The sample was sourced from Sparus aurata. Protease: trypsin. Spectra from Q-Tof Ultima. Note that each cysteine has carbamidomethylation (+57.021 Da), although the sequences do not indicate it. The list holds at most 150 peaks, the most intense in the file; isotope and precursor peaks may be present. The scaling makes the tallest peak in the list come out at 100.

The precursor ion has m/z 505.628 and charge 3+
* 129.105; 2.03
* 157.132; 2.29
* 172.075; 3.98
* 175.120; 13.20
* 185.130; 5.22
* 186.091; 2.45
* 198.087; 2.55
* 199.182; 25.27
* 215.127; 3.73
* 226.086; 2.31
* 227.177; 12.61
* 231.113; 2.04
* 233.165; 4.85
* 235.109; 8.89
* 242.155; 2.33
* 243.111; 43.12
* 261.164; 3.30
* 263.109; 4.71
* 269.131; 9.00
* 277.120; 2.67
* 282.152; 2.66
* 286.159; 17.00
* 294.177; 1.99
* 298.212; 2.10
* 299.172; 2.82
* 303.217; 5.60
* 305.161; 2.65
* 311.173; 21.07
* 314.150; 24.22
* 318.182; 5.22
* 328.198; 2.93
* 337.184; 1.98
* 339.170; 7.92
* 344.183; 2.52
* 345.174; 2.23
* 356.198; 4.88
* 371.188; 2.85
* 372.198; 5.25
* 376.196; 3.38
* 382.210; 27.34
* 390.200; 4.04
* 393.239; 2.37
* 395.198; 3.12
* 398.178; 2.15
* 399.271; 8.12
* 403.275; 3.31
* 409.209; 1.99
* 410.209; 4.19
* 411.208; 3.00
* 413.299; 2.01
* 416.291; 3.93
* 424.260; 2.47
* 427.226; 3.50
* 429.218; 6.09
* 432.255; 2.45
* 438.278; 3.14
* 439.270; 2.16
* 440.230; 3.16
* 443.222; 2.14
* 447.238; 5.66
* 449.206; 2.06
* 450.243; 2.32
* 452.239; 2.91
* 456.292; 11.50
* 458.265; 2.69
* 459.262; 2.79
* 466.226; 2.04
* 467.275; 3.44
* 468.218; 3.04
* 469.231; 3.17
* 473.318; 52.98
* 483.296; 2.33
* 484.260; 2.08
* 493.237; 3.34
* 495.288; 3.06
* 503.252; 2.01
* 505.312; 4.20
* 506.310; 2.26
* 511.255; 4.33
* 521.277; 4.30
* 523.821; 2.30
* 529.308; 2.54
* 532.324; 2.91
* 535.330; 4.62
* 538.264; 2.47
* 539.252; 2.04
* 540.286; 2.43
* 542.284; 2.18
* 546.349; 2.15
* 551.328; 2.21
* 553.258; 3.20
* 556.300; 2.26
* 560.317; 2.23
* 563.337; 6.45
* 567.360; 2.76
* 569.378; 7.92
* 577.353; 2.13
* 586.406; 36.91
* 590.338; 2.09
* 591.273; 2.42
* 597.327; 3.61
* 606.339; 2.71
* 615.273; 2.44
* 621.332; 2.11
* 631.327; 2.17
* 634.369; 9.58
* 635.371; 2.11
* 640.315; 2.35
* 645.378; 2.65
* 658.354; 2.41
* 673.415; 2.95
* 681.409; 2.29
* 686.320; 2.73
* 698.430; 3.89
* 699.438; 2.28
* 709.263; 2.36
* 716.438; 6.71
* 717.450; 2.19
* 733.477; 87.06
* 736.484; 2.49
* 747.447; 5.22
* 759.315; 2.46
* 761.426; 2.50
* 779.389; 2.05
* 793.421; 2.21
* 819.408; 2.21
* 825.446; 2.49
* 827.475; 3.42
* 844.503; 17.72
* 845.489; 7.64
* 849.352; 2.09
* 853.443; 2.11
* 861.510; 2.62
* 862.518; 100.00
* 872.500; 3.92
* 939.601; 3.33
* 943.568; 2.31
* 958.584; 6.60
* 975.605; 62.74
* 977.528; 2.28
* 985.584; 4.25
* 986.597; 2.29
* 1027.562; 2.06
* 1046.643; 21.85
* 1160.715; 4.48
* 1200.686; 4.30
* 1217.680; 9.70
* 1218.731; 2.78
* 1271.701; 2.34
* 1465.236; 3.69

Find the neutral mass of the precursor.
Multiplying (m/z − 1.00728) by 3 gives a neutral mass of 1513.862 Da.

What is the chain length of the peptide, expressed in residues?
Length: 14 residues.

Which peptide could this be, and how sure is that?
LLAGNALEFLGLKR
Reliability: confident, 99%

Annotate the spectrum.
862.518 y7; 733.477 y6; 975.605 y8; 473.318 y4; 243.111 internal-AGN; 586.406 y5; 199.182 a2; 314.150 internal-AGNA; 1046.643 y9; 844.503 y7-H2O; 175.120 y1; 227.177 b2; 456.292 y4-NH3; 399.271 y3-NH3; 569.378 y5-NH3; 845.489 y7-NH3; 958.584 y8-NH3; 303.217 y2; 185.130 internal-LA; 318.182 internal-FLG; 356.198 internal-LAGN; 233.165 internal-FL-CO; 1200.686 y11-NH3; 172.075 internal-GN; 261.164 internal-FL; 299.172 internal-NAL; 277.120 internal-EF; 186.091 internal-NA; 523.821 y9^2; 298.212 b3

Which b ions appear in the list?
b2 and b3.

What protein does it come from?
2-amino-3-carboxymuconate-6-semialdehyde decarboxylase (ACMSD, A0A671VSR5), residues 319 to 332.

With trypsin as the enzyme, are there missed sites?
The number of missed sites is 1: after K13.